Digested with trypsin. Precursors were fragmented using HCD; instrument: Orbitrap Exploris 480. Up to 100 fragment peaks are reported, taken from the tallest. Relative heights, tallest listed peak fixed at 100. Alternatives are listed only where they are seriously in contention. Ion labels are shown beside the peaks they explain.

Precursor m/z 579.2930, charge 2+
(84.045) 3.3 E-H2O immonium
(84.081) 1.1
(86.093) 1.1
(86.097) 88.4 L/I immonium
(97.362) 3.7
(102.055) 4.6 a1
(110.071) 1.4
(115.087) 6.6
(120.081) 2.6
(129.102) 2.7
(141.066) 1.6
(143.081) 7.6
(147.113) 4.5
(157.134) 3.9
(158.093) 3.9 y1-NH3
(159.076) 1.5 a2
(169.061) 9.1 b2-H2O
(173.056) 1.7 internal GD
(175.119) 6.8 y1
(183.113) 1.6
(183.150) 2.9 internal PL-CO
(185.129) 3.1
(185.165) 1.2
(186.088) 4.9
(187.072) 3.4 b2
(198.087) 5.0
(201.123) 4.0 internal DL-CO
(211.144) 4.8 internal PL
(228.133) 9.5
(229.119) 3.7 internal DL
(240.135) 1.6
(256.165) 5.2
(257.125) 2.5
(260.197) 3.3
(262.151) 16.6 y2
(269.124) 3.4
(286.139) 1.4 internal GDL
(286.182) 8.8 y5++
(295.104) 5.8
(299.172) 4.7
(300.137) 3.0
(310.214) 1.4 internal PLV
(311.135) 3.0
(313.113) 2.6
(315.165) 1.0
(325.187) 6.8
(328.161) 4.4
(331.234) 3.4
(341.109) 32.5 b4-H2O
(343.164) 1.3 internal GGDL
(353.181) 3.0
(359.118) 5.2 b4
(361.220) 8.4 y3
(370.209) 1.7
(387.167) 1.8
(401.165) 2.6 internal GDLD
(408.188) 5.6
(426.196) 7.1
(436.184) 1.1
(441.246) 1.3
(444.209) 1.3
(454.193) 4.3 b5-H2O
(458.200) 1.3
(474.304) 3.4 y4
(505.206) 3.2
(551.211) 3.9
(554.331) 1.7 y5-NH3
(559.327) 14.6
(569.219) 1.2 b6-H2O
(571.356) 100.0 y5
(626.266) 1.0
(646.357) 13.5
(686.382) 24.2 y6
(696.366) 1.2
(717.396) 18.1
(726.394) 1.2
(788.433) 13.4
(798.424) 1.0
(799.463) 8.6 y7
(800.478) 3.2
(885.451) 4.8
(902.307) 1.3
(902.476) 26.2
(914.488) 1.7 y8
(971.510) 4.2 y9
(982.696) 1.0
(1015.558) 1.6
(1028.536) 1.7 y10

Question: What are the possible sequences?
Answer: EGGDLDPLVSR (0.99)
Probably mixed in: AAINAASPMALK (2+), giving b2 143.081, y1 147.113, b3 256.165, y2 260.197, y3 331.234, b4 370.209, b5 441.246, y5 559.327, y6 646.357, b8 696.366, y7 717.396, y8 788.433, y9 902.476, y10 1015.558